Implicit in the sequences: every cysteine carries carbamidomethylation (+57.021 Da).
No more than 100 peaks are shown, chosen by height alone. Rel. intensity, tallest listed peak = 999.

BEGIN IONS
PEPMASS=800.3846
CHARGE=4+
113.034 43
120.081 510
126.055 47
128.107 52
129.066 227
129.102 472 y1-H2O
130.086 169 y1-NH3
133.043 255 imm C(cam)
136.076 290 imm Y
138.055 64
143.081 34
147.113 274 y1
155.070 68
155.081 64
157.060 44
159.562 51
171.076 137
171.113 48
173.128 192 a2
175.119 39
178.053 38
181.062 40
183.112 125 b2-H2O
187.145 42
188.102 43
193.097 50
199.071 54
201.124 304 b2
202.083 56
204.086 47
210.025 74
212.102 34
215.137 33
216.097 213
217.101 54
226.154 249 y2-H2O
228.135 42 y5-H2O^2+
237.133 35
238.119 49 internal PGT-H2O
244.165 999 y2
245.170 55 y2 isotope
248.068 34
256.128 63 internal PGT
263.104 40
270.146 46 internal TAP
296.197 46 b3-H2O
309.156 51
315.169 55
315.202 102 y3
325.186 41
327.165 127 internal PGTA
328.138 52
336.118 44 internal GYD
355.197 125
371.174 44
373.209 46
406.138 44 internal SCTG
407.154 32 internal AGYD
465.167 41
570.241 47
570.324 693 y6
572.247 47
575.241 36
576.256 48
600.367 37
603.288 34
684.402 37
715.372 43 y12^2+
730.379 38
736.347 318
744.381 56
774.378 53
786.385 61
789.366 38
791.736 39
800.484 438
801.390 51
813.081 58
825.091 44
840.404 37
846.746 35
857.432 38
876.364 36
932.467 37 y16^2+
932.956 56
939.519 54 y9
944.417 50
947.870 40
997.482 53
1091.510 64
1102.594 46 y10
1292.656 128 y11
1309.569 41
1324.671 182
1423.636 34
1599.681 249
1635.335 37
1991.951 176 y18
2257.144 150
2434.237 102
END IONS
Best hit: VTISCTGSSSNIGAGYDVHW(+3.99)YQQLPGTAPK - 0.40
Precursor neutral mass: 3197.509 Da

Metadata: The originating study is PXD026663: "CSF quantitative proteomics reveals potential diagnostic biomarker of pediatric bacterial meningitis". Origin (species): Homo sapiens. The sample: material: cerebrospinal fluid. Protease: trypsin. Recorded on Q Exactive. These are deconvoluted peaks, so an ion of higher charge, the precursor included, can appear at its 1+ m/z.